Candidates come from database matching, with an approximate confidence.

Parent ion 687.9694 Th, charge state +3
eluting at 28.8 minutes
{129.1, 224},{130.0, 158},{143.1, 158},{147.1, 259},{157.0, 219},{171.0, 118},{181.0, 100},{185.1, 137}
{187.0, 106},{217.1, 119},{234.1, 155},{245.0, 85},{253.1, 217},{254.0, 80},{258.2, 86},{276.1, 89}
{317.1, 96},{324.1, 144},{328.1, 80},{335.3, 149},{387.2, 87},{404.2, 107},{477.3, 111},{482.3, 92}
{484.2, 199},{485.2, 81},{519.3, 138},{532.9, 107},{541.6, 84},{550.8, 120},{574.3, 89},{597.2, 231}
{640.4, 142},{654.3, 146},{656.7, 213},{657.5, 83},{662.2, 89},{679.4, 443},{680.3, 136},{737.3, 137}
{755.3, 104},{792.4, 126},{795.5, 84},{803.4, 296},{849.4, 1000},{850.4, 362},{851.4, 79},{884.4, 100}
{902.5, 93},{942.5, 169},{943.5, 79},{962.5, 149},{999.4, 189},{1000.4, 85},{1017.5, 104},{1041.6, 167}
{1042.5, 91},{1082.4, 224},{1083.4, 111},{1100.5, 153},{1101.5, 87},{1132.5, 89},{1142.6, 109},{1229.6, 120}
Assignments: 147.1: y1 +K, 276.1: y2 +E, 519.3: y4 +NE, 679.4: y5 +C[+57.0215], 792.4: y6 +I, 849.4: y7 +G, 962.5: y8 +I, 253.1: b2 +DH, 324.1: b3 +A, 484.2: b4 +C[+57.0215], 597.2: b5 +I, 328.1: b6++ +G, 755.3: b7 +T, 884.4: b8 +E, 999.4: b9 +D, 1100.5: b10 +T, 550.8: b10++, 129.1: y1-H2O, 258.2: y2-H2O, 387.2: y3-H2O, 737.3: b7-H2O, 1082.4: b10-H2O, 654.3: b6 or y11++, 485.2: b4 iso1, 680.3: y5 iso1, 850.4: y7 iso1, 1000.4: b9 iso1, 1083.4: b10-H2O iso1, 1101.5: b10 iso1
Likeliest peptide: DHAC[+57.0215]IGTEDTIGIC[+57.0215]NEEK - firm, 99%
Modified residues: carbamidomethylation on C4 and carbamidomethylation on C14; Chemical formula: C82H132N24O34S2; Calculated monoisotopic mass: 2060.8779 Da; Bond coverage: 15 of 17; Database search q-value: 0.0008; Taxon: Sus scrofa; Precursor neutral mass: 2060.886 Da; Order taken from the database: D1-H2, N15-E16

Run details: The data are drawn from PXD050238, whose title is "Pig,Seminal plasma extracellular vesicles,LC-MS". Sample source (organism): Sus scrofa domesticus. Proteomics of seminal plasma extracellular vesicles from boars with extremely high or low sperm motility, to find protein biomarkers related to sperm motility. Twelve boars were studied, six per motility group. Sample details: strain: Yorkshire; material: seminal plasma extracellular vesicles; extract: ultracentrifugation-isolated vesicles, urea lysis, FASP trypsin digest. The peptides result from digestion with trypsin. Instrument = Orbitrap Fusion; fragmentation = HCD. The fragment scans are low resolution (about ±0.5 m/z).